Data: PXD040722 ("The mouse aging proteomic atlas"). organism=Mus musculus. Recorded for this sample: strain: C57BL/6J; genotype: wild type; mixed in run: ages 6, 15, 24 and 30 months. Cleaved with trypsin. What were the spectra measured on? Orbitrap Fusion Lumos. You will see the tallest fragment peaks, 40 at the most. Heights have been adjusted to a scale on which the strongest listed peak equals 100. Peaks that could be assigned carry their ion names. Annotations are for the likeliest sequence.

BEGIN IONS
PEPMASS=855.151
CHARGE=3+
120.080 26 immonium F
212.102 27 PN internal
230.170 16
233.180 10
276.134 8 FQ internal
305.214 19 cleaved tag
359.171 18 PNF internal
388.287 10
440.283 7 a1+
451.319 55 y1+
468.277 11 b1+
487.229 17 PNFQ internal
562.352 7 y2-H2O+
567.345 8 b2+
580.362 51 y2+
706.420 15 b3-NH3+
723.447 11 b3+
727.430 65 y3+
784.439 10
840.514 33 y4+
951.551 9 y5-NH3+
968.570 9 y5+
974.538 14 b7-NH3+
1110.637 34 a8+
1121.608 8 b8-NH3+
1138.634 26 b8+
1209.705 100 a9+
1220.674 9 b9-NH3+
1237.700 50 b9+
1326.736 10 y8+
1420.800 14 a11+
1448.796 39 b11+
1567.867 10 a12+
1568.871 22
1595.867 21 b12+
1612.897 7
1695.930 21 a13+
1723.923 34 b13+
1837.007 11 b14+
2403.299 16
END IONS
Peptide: [TMTpro]-YVRPGGGFVPNFQLFEK[TMTpro]
Reliability: 0.99
PTMs: a TMTpro tag on the N-terminus and a TMTpro tag on K17 | Molecular formula: C110[13C]14H185N25[15N]4O29 | Cleavages seen: 11 of 16 | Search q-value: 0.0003 | Organism: Mus musculus